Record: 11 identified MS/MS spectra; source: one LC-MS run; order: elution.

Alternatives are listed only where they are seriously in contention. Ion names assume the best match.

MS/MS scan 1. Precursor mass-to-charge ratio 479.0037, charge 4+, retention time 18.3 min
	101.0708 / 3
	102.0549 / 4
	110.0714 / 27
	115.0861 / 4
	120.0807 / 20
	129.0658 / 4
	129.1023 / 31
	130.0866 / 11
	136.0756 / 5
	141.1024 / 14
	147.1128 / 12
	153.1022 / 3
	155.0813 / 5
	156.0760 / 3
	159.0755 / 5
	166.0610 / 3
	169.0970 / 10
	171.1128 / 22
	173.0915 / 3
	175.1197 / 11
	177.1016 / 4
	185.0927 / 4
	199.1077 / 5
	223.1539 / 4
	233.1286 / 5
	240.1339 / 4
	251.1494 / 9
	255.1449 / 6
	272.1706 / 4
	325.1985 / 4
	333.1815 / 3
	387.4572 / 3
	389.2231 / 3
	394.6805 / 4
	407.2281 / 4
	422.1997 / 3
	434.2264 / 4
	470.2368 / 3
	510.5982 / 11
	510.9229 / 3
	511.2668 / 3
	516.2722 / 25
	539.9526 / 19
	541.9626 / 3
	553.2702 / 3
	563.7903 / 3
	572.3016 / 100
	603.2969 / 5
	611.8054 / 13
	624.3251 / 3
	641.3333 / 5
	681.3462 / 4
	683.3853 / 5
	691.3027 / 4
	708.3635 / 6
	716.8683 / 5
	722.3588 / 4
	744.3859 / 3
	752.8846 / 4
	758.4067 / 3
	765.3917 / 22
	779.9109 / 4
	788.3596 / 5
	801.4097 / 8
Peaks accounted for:
mz,ion
141.10,internal-PA-CO
155.08,internal-GP
159.08,internal-SA
169.10,internal-PA
171.11,a(2)+
175.12,y(1)+
185.09,internal-PS
199.11,b(2)+
240.13,internal-APA
255.14,y(2)-NH3+
272.17,y(2)+
325.20,y(3)-H2O+
516.27,y(15)+++
539.95,y(16)+++
572.30,y(17)+++
603.30,y(12)-NH3++
611.81,y(12)++
641.33,y(7)+
681.35,y(13)-NH3++
716.87,y(14)-NH3++
765.39,y(15)-NH3++
Proposed peptide: TPPAPARPPC[Carbamidomethyl]ARGGPSAPR
Certainty: 0.90
Not ruled out: none

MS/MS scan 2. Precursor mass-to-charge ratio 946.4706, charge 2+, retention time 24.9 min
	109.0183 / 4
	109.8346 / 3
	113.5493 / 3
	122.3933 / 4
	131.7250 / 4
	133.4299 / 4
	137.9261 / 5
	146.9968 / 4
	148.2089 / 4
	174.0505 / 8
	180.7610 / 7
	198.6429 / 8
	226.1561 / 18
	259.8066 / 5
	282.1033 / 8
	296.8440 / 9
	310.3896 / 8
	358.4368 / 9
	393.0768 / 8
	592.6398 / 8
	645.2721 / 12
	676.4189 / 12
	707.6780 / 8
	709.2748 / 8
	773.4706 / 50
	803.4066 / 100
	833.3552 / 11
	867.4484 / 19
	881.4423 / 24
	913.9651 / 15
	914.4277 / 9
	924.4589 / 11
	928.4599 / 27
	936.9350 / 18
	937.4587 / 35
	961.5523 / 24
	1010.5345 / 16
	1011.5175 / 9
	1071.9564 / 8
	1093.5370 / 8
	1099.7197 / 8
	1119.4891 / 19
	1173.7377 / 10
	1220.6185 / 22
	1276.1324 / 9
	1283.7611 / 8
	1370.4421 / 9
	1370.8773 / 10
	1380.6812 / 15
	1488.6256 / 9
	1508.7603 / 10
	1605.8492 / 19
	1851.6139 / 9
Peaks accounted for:
mz,ion
226.16,internal-PK
645.27,internal-PKC[Carbamidomethyl]GSD
676.42,y(6)+
773.47,y(7)+
803.41,y(15)++
867.45,y(17)++
937.46,precursor-H2O++
961.55,y(9)+
1119.49,b(12)+
1220.62,y(12)+
1380.68,y(13)+
1508.76,y(14)+
Proposed peptide: GTGAPKC[Carbamidomethyl]GSDSTPPPPLPR
Certainty: 0.90
Not ruled out: none

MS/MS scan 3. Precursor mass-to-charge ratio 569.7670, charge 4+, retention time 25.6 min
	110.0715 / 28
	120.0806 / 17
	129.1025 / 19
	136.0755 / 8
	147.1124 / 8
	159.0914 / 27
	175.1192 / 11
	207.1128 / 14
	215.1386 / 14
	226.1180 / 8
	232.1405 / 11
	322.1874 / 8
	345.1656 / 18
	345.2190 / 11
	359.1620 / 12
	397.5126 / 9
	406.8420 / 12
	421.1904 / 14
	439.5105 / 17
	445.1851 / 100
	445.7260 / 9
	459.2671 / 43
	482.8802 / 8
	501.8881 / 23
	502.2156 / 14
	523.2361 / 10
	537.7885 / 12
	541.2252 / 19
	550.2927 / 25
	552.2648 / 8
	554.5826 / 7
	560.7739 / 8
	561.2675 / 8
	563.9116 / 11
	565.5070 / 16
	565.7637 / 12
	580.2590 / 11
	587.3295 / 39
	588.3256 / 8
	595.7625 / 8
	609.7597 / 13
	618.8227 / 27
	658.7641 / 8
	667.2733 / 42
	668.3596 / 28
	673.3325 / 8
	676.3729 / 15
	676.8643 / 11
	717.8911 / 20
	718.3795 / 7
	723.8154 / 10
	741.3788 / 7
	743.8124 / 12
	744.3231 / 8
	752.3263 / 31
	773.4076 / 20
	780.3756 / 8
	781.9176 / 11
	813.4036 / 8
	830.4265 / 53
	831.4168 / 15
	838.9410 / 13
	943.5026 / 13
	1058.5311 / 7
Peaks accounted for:
mz,ion
110.07,imm H
136.08,imm Y
159.09,imm W
175.12,y(1)+
232.14,y(2)+
359.16,b(6)++
406.84,b(10)+++
445.19,b(11)+++
459.27,y(4)+
482.88,b(12)+++
501.89,b(13)+++
523.24,b(4)+
541.23,b(9)++
552.26,a(5)+
563.91,b(14)+++
565.51,precursor-NH3++++
580.26,b(5)+
587.33,y(5)+
609.76,b(10)++
658.76,b(11)-NH3++
667.27,b(11)++
723.82,b(12)++
743.81,b(13)-NH3++
752.33,b(13)++
773.41,y(6)+
780.38,y(13)++
813.40,y(7)-NH3+
830.43,y(7)+
943.50,y(8)+
1058.53,y(9)+
Proposed peptide: DRNHGHYSNHDLGWQNLGR
Certainty: 0.99
Not ruled out: none

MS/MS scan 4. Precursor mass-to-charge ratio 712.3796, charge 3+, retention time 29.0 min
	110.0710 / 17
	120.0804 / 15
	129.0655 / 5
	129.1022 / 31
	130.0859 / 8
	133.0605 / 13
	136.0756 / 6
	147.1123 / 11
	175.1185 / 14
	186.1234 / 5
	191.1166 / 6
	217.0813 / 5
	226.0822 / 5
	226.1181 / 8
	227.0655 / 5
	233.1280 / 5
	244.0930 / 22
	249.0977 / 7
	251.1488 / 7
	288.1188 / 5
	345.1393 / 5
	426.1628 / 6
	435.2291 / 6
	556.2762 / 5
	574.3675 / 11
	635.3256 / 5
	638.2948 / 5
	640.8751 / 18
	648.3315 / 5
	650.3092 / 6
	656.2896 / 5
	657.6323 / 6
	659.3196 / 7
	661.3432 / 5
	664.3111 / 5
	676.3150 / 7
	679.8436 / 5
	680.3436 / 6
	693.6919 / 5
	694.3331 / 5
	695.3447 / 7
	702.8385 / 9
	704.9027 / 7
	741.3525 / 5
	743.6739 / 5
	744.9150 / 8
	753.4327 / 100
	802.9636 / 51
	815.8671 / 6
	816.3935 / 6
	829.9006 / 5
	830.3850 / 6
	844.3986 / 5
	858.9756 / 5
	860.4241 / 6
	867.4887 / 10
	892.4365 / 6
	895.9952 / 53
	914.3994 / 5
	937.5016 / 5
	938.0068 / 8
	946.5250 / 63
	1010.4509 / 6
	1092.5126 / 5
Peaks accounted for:
mz,ion
175.12,y(1)+
226.08,b(2)-H2O+
226.12,internal-PQ
227.07,b(2)-NH3+
244.09,b(2)+
288.12,internal-TGE
345.14,b(3)+
574.37,y(5)+
640.88,y(11)++
704.90,y(12)++
744.92,y(13)-NH3++
753.43,y(13)++
802.96,y(14)++
858.98,y(15)-NH3++
867.49,y(15)++
896.00,y(16)++
937.50,b(17)++
938.01,y(17)-NH3++
946.53,y(17)++
Proposed peptide: DQTGEVPQPRPQLDLKASR
Certainty: 0.99
Not ruled out: none

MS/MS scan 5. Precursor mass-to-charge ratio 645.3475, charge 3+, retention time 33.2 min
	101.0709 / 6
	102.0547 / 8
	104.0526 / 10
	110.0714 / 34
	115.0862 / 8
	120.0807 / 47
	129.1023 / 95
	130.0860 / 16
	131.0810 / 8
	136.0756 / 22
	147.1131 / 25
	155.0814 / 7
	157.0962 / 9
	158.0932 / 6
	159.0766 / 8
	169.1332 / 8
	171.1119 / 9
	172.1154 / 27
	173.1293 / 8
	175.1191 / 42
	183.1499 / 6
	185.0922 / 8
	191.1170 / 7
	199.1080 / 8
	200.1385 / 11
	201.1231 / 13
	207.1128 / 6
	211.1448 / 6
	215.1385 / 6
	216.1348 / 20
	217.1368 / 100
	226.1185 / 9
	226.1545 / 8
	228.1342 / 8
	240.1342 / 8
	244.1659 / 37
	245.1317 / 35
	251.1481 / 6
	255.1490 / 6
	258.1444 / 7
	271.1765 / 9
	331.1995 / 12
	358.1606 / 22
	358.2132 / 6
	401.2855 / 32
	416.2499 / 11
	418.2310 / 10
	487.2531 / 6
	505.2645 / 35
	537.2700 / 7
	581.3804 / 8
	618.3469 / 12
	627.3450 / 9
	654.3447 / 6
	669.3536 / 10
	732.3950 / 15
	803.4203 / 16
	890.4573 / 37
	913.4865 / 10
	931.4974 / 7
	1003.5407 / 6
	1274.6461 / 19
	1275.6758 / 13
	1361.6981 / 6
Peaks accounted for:
mz,ion
104.05,imm M
129.10,y(1)-H2O+
130.09,y(1)-NH3+
131.08,internal-SA-CO
147.11,y(1)+
157.10,y(3)-H2O++
159.08,internal-SA
173.13,internal-LS-CO
185.09,internal-SP
200.14,internal-NI-CO
201.12,internal-LS
216.13,internal-SK
217.14,a(2)+
226.15,y(2)-H2O+
228.13,internal-NI
244.17,y(2)+
245.13,b(2)+
331.20,y(3)+
358.21,b(3)+
416.25,internal-LSKS
418.23,y(4)+
487.25,y(5)-H2O+
505.26,y(5)+
537.27,y(11)-NH3++
618.35,y(6)+
732.40,y(7)+
803.42,y(8)+
890.46,y(9)+
913.49,b(9)-H2O+
931.50,b(9)+
1003.54,y(10)+
1274.65,y(13)+
1361.70,y(14)+
Proposed peptide: MLLSKSPSSLSANISSSPK
Certainty: 0.99
Not ruled out: none

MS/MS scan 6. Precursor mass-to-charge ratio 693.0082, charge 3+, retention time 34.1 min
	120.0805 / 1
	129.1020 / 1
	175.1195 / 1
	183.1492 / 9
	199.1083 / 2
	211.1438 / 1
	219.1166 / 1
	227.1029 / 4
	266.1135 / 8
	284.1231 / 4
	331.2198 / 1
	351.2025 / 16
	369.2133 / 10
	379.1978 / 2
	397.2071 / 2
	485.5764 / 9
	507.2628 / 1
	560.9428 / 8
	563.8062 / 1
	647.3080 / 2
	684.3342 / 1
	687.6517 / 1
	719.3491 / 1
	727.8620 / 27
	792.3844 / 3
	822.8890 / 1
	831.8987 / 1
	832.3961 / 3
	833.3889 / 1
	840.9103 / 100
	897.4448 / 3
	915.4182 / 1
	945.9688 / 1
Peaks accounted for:
mz,ion
175.12,y(1)+
183.15,internal-PI-CO
199.11,internal-PE-CO
211.14,internal-PI
227.10,internal-PE
266.11,b(3)-H2O+
284.12,b(3)+
331.22,y(2)+
369.21,a(4)+
379.20,b(4)-H2O+
397.21,b(4)+
507.26,y(9)++
563.81,y(10)++
719.35,y(13)-NH3++
727.86,y(13)++
792.38,y(14)++
831.90,y(15)-H2O++
832.40,y(15)-NH3++
840.91,y(15)++
897.44,y(16)++
945.97,y(17)++
Proposed peptide: EGPIPEPC[Carbamidomethyl]ALAPNPSSERR
Certainty: 0.99
Not ruled out: none

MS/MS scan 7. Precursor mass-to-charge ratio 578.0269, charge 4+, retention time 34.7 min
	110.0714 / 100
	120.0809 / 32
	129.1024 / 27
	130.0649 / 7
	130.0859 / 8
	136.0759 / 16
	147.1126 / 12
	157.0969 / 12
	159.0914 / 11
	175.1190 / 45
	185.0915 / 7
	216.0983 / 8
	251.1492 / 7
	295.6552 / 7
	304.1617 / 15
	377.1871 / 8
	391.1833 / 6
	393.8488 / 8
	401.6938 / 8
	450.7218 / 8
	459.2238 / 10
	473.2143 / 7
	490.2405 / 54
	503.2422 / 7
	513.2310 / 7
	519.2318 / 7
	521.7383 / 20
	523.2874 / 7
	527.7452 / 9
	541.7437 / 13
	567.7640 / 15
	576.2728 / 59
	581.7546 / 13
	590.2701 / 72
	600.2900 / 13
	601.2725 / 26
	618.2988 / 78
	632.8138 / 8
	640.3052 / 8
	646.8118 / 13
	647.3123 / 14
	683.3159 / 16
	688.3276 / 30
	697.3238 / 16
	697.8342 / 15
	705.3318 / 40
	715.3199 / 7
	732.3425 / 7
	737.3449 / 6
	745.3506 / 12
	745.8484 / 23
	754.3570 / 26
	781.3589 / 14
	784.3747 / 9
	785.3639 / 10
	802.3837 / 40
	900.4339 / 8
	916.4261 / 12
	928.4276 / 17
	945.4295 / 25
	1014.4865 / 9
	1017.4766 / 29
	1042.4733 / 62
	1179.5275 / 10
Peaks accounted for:
mz,ion
110.07,imm H
120.08,imm F
136.08,imm Y
157.10,a(2)+
159.09,imm W
175.12,y(1)+
185.09,b(2)+
216.10,internal-TN
251.15,internal-HI
304.16,y(2)+
391.18,b(7)++
393.85,b(10)+++
401.69,y(6)++
473.21,y(3)-NH3+
490.24,y(3)+
503.24,b(13)+++
513.23,b(9)-NH3++
521.74,b(9)++
581.75,b(10)-NH3++
590.27,b(10)++
600.29,b(6)-H2O+
601.27,b(6)-NH3+
618.30,b(6)+
646.81,b(11)++
647.31,b(11)++ iso1
688.33,b(12)-H2O++
705.33,y(5)+
745.35,b(13)-H2O++
745.85,b(13)-NH3++
754.36,b(13)++
781.36,b(7)+
784.37,y(6)-H2O+
785.36,y(6)-NH3+
802.38,y(6)+
900.43,a(8)+
916.43,y(7)+
928.43,b(8)+
1017.48,y(8)+
1042.47,b(9)+
1179.53,b(10)+
Proposed peptide: PSGRGYYFNHITNPSQWER
Certainty: 0.99
Not ruled out: none

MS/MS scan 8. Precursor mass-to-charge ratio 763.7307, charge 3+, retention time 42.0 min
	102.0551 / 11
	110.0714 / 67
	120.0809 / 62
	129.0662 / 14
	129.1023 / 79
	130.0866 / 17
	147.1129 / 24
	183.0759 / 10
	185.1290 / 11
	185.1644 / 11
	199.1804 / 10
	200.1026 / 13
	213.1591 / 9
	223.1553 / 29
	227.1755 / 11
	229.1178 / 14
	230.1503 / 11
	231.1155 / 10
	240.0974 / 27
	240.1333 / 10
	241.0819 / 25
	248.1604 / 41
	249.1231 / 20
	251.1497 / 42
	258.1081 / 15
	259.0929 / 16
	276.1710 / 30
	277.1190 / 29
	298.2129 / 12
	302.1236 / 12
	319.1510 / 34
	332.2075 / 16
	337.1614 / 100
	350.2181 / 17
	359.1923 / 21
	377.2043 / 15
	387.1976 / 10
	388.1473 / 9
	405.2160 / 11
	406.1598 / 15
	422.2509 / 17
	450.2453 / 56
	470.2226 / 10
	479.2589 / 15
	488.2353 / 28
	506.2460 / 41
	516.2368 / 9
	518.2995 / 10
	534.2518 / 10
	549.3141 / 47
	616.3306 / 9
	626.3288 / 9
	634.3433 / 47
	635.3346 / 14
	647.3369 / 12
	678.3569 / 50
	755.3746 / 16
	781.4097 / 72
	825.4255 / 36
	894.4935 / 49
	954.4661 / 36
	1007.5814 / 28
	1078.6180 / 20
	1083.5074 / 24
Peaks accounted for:
mz,ion
102.06,imm E
110.07,imm H
120.08,imm F
129.10,y(1)-H2O+
130.09,y(1)-NH3+
147.11,y(1)+
183.08,b(2)-NH3+
185.13,internal-AL
185.16,internal-LV-CO
199.18,internal-LL-CO
200.10,b(2)+
213.16,internal-LV
223.16,internal-HL-CO
227.18,internal-LL
229.12,internal-VE
230.15,y(2)-H2O+
240.10,internal-EQ-H2O
241.08,internal-EE-H2O
248.16,y(2)+
249.12,internal-EF-CO
251.15,internal-HL
258.11,internal-EQ
259.09,internal-EE
276.17,internal-FK
277.12,internal-EF
298.21,internal-ALL
319.15,b(3)-H2O+
337.16,b(3)+
350.22,internal-HLV
359.19,y(3)-H2O+
377.20,y(3)+
388.15,internal-EFE-H2O
405.22,internal-FKE
406.16,internal-EFE
422.25,a(4)+
450.25,b(4)+
479.26,internal-HLVE
488.24,y(4)-H2O+
506.25,y(4)+
518.30,internal-LFKE
534.25,internal-FKEE
549.31,b(5)+
616.33,y(5)-H2O+
634.34,y(5)+
678.36,b(6)+
781.41,y(6)+
825.43,b(7)+
894.49,y(7)+
954.47,b(8)+
1007.58,y(8)+
1078.62,y(9)+
1083.51,b(9)+
Proposed peptide: AQHLVEFEEQALLFKEETK
Certainty: 0.99
Not ruled out: none

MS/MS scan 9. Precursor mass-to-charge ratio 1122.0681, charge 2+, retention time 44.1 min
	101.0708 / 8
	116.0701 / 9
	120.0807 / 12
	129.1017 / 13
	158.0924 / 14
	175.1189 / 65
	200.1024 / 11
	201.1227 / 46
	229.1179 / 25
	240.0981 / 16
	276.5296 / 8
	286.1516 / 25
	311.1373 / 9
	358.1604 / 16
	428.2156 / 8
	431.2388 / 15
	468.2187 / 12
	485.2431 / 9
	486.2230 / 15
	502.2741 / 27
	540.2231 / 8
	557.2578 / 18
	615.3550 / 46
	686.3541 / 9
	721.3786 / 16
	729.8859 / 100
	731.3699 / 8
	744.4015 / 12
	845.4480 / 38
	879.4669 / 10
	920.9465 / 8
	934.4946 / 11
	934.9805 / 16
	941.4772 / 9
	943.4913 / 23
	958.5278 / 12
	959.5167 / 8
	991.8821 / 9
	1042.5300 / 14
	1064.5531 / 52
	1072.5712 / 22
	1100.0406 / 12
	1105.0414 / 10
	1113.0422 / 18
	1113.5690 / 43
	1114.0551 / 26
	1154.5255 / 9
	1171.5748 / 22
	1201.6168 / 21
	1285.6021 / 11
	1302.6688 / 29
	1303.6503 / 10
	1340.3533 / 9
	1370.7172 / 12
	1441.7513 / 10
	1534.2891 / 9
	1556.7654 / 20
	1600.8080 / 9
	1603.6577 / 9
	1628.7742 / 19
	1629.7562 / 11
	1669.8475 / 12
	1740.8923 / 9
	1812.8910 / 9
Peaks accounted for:
mz,ion
101.07,imm Q
158.09,y(1)-NH3+
175.12,y(1)+
200.10,internal-QA
201.12,a(2)+
229.12,b(2)+
286.15,y(2)-NH3+
358.16,b(3)+
428.22,internal-QALD
431.24,y(3)+
485.24,y(4)-NH3+
486.22,b(4)+
502.27,y(4)+
540.22,b(5)-NH3+
557.26,b(5)+
615.36,y(5)+
721.38,y(12)-NH3++
729.89,y(12)++
744.40,y(6)+
845.45,y(7)+
879.47,y(15)++
934.49,y(16)-H2O++
934.98,y(16)-NH3++
941.48,b(8)+
943.49,y(16)++
958.53,y(8)+
1064.55,y(18)++
1072.57,y(9)+
1154.53,b(10)-NH3+
1201.62,y(10)+
1285.60,b(11)+
1302.67,y(11)+
1441.75,y(12)-NH3+
1556.77,y(13)-NH3+
1628.77,b(14)+
1669.85,y(14)-NH3+
1740.89,y(15)-NH3+
1812.89,b(16)+
Proposed peptide: DLEQALDRTENITEIAQQR
Certainty: 0.99
Not ruled out: none

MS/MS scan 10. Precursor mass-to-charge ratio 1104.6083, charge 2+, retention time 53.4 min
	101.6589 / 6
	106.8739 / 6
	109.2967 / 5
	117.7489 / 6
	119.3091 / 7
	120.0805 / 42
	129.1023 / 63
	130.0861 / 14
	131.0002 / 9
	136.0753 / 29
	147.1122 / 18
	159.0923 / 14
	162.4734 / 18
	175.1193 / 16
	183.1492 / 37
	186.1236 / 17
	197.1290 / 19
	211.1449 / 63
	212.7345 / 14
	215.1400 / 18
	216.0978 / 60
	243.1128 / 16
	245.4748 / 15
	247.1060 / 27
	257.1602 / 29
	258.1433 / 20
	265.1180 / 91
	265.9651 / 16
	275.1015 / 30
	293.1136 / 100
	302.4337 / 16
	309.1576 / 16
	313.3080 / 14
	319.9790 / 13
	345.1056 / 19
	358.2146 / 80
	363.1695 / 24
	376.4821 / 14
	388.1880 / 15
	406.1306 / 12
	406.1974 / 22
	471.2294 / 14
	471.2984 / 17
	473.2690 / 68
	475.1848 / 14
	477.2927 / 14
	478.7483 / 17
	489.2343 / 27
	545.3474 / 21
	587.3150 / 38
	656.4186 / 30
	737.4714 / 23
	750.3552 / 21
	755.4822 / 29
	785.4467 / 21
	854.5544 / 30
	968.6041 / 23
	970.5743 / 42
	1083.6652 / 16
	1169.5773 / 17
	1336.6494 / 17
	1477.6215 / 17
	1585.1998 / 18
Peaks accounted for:
mz,ion
120.08,imm F
129.10,y(1)-H2O+
130.09,y(1)-NH3+
136.08,imm Y
147.11,y(1)+
183.15,internal-PL-CO
186.12,internal-GK
197.13,internal-IT-H2O
211.14,internal-PL
215.14,internal-IT
216.10,internal-TN
257.16,y(2)-H2O+
258.14,y(2)-NH3+
265.12,a(2)+
275.10,b(2)-H2O+
293.11,b(2)+
358.21,y(3)-H2O+
363.17,internal-TNF
388.19,b(3)-H2O+
406.20,b(3)+
471.30,internal-PLFI
473.27,y(4)+
489.23,b(4)-H2O+
587.32,y(5)+
750.36,b(6)-H2O+
785.45,y(7)+
970.57,y(9)+
1083.67,y(10)+
Proposed peptide: EYITNFPLFIGKVVNPTQK
Certainty: 0.90
Not ruled out: none

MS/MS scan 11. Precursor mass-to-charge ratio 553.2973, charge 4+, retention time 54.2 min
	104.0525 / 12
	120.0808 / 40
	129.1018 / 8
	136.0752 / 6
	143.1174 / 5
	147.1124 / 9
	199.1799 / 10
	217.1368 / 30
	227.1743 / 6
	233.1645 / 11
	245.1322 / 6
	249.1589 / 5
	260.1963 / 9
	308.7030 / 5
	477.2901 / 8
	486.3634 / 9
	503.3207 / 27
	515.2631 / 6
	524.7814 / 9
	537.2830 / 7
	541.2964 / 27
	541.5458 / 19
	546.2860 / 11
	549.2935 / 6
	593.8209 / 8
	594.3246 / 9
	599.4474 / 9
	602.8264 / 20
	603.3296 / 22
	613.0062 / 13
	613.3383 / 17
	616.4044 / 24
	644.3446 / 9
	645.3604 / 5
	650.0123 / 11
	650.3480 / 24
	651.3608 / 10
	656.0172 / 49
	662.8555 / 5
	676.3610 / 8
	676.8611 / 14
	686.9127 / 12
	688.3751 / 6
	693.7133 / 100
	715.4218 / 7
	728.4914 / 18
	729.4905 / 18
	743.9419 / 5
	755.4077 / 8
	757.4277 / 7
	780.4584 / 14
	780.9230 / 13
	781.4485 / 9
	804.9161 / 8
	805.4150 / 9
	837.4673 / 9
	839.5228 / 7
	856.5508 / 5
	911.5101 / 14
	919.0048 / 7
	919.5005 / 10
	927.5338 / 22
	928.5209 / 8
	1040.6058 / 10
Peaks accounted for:
mz,ion
104.05,imm M
120.08,imm F
129.10,y(1)-H2O+
136.08,imm Y
147.11,y(1)+
217.14,a(2)+
245.13,b(2)+
524.78,y(9)++
613.01,y(16)+++
613.34,y(16)+++ iso1
650.35,b(11)++
656.02,y(17)+++
688.38,y(12)++
693.71,y(18)+++
755.41,y(6)+
780.92,y(14)++
837.47,y(15)++
911.51,y(8)+
919.00,y(16)++
919.50,y(16)++ iso1
Proposed peptide: MLEYLGKDVLHGVFNYLAK
Certainty: 0.99
Not ruled out: none

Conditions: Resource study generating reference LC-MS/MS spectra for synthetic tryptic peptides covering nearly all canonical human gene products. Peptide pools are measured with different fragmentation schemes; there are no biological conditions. Fragmentation by HCD. Origin: chemical peptide synthesis.